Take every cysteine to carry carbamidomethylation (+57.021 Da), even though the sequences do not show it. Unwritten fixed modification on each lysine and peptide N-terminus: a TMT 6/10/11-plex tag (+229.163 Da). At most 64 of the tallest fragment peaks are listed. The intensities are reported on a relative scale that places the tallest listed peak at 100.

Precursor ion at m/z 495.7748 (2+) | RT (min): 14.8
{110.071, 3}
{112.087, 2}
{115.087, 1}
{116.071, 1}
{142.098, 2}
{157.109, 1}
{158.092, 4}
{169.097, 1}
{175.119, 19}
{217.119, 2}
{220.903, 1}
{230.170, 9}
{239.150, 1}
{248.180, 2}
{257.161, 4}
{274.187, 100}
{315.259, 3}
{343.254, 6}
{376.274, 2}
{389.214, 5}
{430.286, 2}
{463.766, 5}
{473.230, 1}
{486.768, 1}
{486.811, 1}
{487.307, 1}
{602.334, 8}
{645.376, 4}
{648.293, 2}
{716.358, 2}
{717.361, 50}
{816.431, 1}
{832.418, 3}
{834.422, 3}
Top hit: LSGDDVR
How sure: very strong, 99%
Formula: C38[13C]4H72N11[15N]O15 | Calculated monoisotopic mass: 989.5345 Da | Precursor error: +0.6 ppm | Matched intensity: 87% | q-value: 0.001 | From protein: DNA gyrase subunit B (gyrB, A0A6P1ZNB8) | Protein positions: 310-316 | Species: Oceanidesulfovibrio marinus
Fragment ions:
112.087,imm. R-NH3
157.109,y1-H2O
158.092,y1-NH3
175.119,y1
230.170,whole tag
257.161,y2-NH3
274.187,y2
315.259,a1
343.254,b1
389.214,y3
430.286,b2
486.768,precursor-H2O++
487.307,b3
602.334,b4
648.293,y6
717.361,b5
816.431,b6

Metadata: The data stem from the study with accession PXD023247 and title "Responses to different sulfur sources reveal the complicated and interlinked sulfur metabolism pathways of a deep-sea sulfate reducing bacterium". The sample was obtained from Oceanidesulfovibrio marinus. Experimental condition: run type: fraction series; strain: CS1; material: cells. Cleaved with trypsin. Acquisition details: instrument Q Exactive Plus, fragmentation HCD.